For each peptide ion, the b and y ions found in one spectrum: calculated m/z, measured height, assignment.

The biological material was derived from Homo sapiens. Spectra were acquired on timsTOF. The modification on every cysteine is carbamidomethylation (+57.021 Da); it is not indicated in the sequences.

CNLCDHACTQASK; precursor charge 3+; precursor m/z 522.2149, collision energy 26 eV
<peaks>
1017.44(404) "y9"
871.32(673) "b7"
800.28(460) "b6"
765.36(531) "y7"
702.80(999) "y12²⁺"
694.32(659) "y6"
645.78(559) "y11²⁺"
589.24(928) "y10²⁺"
534.29(354) "y5"
509.22(567) "y9²⁺"
</peaks>